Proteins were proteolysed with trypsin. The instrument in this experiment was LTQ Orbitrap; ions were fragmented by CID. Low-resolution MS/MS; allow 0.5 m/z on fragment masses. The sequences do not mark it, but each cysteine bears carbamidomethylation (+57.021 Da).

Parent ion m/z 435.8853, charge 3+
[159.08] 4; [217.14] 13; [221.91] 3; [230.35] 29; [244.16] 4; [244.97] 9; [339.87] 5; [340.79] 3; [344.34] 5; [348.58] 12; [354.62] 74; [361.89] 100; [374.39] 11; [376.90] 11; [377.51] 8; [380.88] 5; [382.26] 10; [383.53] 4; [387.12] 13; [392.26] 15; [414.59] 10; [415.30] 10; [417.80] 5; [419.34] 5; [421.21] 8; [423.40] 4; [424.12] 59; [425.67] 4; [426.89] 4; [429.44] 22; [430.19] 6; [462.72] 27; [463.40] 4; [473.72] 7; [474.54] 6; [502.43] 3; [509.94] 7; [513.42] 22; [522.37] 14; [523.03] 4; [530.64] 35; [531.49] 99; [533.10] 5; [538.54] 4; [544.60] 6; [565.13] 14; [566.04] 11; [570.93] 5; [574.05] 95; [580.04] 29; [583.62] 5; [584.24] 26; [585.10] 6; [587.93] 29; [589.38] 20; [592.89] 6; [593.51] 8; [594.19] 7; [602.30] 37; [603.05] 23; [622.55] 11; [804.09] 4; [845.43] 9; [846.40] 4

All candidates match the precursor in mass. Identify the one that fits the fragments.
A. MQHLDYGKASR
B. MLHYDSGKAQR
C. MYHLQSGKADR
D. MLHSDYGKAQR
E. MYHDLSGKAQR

Answer D: MLHSDYGKAQR.

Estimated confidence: 99%
Assigned peaks:
mz,ion
217.14,a2
244.97,b2
354.62,y9^3+
361.89,y6^2+
374.39,b6^2+ or y3
382.26,b3
392.26,y10^3+
419.34,y7^2+
462.72,y8^2+
522.37,y9-H2O^2+
531.49,y9^2+
584.24,b5
585.10,b5 13C
587.93,y10^2+